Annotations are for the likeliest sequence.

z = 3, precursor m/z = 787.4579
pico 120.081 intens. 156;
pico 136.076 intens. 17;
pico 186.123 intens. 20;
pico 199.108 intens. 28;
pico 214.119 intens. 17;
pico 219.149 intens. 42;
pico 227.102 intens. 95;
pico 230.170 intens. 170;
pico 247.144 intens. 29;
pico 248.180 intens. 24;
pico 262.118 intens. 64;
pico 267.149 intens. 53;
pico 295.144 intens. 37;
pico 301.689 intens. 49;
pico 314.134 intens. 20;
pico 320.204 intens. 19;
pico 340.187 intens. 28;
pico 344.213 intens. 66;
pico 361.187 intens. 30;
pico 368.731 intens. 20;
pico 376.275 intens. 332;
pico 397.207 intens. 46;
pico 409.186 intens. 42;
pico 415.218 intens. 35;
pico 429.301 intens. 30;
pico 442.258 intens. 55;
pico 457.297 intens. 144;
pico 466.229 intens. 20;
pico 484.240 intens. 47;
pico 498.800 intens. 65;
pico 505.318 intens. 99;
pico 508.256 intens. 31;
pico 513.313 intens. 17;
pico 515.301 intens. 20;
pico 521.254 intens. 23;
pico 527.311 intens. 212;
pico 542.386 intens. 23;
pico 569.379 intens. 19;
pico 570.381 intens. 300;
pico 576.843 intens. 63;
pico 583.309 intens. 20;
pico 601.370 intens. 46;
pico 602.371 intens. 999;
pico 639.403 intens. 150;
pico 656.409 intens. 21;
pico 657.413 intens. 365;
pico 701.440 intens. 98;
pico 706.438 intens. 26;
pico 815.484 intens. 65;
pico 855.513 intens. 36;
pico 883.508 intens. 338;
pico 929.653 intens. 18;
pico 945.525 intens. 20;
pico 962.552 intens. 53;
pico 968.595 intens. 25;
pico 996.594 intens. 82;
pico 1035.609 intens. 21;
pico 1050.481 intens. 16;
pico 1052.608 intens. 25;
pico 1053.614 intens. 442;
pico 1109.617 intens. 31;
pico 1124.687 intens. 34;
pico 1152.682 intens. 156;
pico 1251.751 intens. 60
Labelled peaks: 376.275 y1; 505.318 y2; 602.371 y3; 301.689 y3^2+; 701.440 y4; 815.484 y5; 962.552 y6; 1109.617 y7; 344.213 b1; 457.297 b2; 570.381 b3; 657.413 b4; 883.508 b6; 996.594 b7; 1053.614 b8; 1152.682 b9; 1251.751 b10; 945.525 y6-17; 639.403 b4-18; 1035.609 b8-18; 429.301 a2; 542.386 a3; 855.513 a6; 968.595 a7; 1124.687 a9; 186.123 internal-NV-28; 199.108 internal-PE-28; 214.119 internal-NV; 219.149 internal-VF-28; 227.102 internal-PE; 247.144 internal-VF; 262.118 internal-FN; 267.149 internal-FF-28; 295.144 internal-FF; 314.134 internal-SPE; 340.187 internal-PEL; 361.187 internal-FNV; 397.207 internal-PELG; 409.186 internal-FFN; 508.256 internal-VFFN; 120.081 imm(F); 230.170 intact tag
First choice: [TMT6plex]-NLISPELGVVFFNVPEK[TMT6plex]
P(correct): 99%
Modified residues: a TMT 6/10/11-plex tag on the N-terminus and a TMT 6/10/11-plex tag on K17
Formula: C106[13C]8H180N22[15N]2O29
Theoretical neutral mass: 2359.3557 Da
Error: -1.6 ppm
Explained intensity: 86%
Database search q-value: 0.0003
Precursor neutral mass: 2359.352 Da

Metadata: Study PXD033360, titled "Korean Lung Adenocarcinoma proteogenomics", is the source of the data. The analysed material came from Homo sapiens. The sample: material: lung tissue; clinical group: never-smoker lung adenocarcinoma without EGFR or ALK alteration; extract: tryptic peptides, high-pH reversed-phase fraction, global proteome; fraction: 20. Proteolytic enzyme: trypsin. Which instrument and fragmentation? Q Exactive and HCD.